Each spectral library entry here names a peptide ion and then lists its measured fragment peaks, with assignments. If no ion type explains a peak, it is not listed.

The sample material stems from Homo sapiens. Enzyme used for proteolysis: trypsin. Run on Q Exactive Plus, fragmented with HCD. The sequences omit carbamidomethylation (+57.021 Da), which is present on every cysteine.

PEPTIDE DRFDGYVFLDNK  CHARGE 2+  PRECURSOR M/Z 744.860
120.081(337) [immonium F]
129.102(1000) [y1-H2O]
130.087(177) [y1-NH3]
136.075(82) [immonium Y]
147.113(316) [y1]
243.143(69) [y2-H2O]
244.130(180) [y2-NH3]
255.108(75) [b2-NH3]
261.156(822) [y2]
359.156(145) [y3-NH3]
376.184(414) [y3]
489.265(129) [y4]
534.230(324) [b4]
636.337(224) [y5]
687.342(269) [y11(2+)]
726.318(115) [a6]
735.398(229) [y6]
735.859(266) [parent-H2O(2+)]
736.353(268) [parent-NH3(2+)]
754.317(267) [b6]
825.390(212) [a7]
853.382(765) [b7]
955.483(139) [y8]
972.457(130) [a8]
982.438(243) [b8-H2O]
983.427(118) [b8-NH3]
1000.450(598) [b8]
1095.514(249) [b9-H2O]
1113.537(468) [b9]
1228.564(860) [b10]
1342.590(156) [b11]
Confidence in the match: 99%

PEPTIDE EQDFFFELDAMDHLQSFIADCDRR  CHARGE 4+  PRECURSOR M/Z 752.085
120.081(1000) [immonium F]
166.114(249) [y2(2+)]
175.119(63) [y1]
235.108(206) [internal-SF]
240.098(386) [b2-H2O]
241.082(40) [b2-NH3]
249.123(141) [internal-FE-CO]
258.109(111) [b2]
263.103(149) [internal-DF]
267.149(325) [internal-FF-CO]
277.118(229) [internal-FE]
295.144(206) [internal-FF]
303.642(72) [y4(2+)]
331.220(108) [y2]
355.125(645) [b3-H2O]
373.135(62) [b3]
410.171(82) [internal-DFF]
424.187(104) [internal-FFE]
502.194(214) [b4-H2O]
505.232(34) [internal-FELD]
570.264(34) [y9(2+)]
606.273(64) [y4]
612.282(125) [y15(3+)]
634.296(72) [y10(2+)]
649.258(67) [b5-H2O]
650.624(139) [y16(3+)]
688.320(259) [y17(3+)]
690.838(90) [y11(2+)]
731.332(243) [y18(3+)]
759.367(367) [y12(2+)]
780.359(405) [y19(3+)]
816.883(212) [y13(2+)]
829.386(185) [y20(3+)]
882.403(219) [y14(2+)]
917.922(343) [y15(2+)]
975.433(527) [y16(2+)]
1031.979(416) [y17(2+)]
1087.499(67) [y18-H2O(2+)]
1087.992(112) [y18-NH3(2+)]
1096.503(349) [y18(2+)]
1170.033(196) [y19(2+)]
1243.567(36) [y20(2+)]
1244.066(74) [y20(2+)+i]
Confidence in the match: 99%

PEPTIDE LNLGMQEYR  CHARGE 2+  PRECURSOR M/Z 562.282
136.076(47) [immonium Y]
158.092(13) [y1-NH3]
171.113(23) [internal-LG]
175.119(94) [y1]
200.139(182) [a2]
211.108(175) [b2-NH3]
228.134(666) [b2]
285.156(30) [internal-NLG]
321.153(13) [y2-NH3]
324.189(12) [b3-NH3]
338.183(137) [y2]
341.219(39) [b3]
363.665(14) [y5(2+)]
381.214(69) [b4-NH3]
448.717(44) [y7(2+)]
467.223(94) [y3]
553.272(16) [parent-H2O(2+)]
553.769(28) [parent-NH3(2+)]
577.278(15) [y4-H2O]
578.258(36) [y4-NH3]
595.284(270) [y4]
726.322(231) [y5]
766.319(37) [y6-NH3]
783.345(1000) [y6]
879.402(17) [y7-NH3]
896.429(660) [y7]
993.440(74) [y8-NH3]
1010.472(178) [y8]
Confidence in the match: 99%

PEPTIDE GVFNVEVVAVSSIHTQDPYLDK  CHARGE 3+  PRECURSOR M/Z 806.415
110.071(148) [immonium H]
120.081(1000) [immonium F]
129.102(663) [a2]
130.087(91) [y1-NH3]
136.076(215) [immonium Y]
147.113(143) [y1]
157.098(134) [b2]
186.125(73) [internal-NV-CO]
201.123(101) [internal-SI]
214.118(77) [internal-NV]
229.118(134) [internal-VE]
304.163(73) [b3]
374.207(85) [internal-PYL]
399.226(89) [internal-EVVA]
401.181(76) [b4-NH3]
418.210(95) [b4]
500.250(117) [b5-NH3]
635.339(596) [y5]
702.357(88) [y12(2+)]
750.378(73) [y6]
787.402(209) [y14(2+)]
836.930(306) [y15(2+)]
886.470(250) [y16(2+)]
941.990(96) [y17-H2O(2+)]
950.982(419) [y17(2+)]
979.476(143) [y8]
1000.521(150) [y18(2+)]
1116.529(253) [y9]
1403.675(423) [y12]
Confidence in the match: 99%

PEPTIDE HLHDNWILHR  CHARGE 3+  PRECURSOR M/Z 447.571
110.071(555) [immonium H]
156.593(52) [y2(2+)]
158.093(51) [y1-NH3]
159.092(549) [immonium W]
175.119(488) [y1]
213.134(58) [y3(2+)]
223.154(140) [a2]
251.150(256) [b2]
252.122(73) [b4(2+)]
269.677(54) [y4(2+)]
295.149(108) [y2-NH3]
309.142(199) [b5(2+)]
312.178(234) [y2]
354.201(57) [y5-NH3(2+)]
367.136(71) [internal-HDN]
370.197(86) [b3-H2O]
393.671(64) [b6-NH3(2+)]
402.182(145) [b6(2+)]
425.262(1000) [y3]
441.897(106) [parent-NH3(3+)]
503.234(69) [b4]
538.346(451) [y4]
545.780(73) [y8(2+)]
617.278(272) [b5]
724.427(134) [y5]
775.367(73) [a6]
803.359(197) [b6]
838.466(51) [y6]
953.500(47) [y7]
Confidence in the match: 99%